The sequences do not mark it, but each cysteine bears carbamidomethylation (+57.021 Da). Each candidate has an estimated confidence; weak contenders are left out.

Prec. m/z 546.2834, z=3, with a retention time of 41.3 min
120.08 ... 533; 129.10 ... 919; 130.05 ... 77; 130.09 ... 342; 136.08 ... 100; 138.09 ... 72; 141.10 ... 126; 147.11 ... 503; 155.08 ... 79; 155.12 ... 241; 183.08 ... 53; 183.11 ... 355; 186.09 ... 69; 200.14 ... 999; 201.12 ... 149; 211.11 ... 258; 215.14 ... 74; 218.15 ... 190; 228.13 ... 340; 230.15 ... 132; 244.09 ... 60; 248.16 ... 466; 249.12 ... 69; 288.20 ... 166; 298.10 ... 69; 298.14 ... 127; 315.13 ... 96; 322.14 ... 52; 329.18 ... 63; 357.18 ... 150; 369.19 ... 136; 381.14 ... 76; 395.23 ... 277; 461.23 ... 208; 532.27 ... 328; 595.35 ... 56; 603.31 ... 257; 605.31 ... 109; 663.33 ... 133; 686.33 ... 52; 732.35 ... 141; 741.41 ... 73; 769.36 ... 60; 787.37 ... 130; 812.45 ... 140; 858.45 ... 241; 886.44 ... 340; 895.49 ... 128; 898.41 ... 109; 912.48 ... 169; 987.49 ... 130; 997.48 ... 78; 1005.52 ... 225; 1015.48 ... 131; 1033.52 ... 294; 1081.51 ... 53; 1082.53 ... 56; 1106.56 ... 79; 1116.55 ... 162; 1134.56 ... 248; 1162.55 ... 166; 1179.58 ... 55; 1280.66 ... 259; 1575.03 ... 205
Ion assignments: y1 at 147.11, y2 at 248.16, y3 at 395.23, y5 at 595.35, y8 at 912.48, y11 at 1280.66, b2 at 228.13, b3 at 357.18, y1-H2O at 129.10, y1-NH3 at 130.09, y2-H2O at 230.15, b2-NH3 at 211.11, a2 at 200.14, a3 at 329.18, internal GYT at 322.14, internal PDR at 369.19, internal PDRPGY at 686.33, Imm-F at 120.08, Imm-Y at 136.08
Plausible peptides:
* NLEPDRPGYTVFTK (99%)
PTMs: none
Calculated mass: 1635.8257 Da
Explained intensity: 47%
Cleavages seen: 7 of 13
Protein: Calcium-transporting ATPase (A0A5K4FAG2)
Species: Schistosoma mansoni
Measured neutral mass: 1635.828 Da
Order taken from the database: N1-L2, P4-R6, P7-Y9, T10-V11

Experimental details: Source species: Schistosoma mansoni. Experimental condition: material: esophageal fragment; time: adult, 45 days after mouse infection. The peptides result from digestion with trypsin.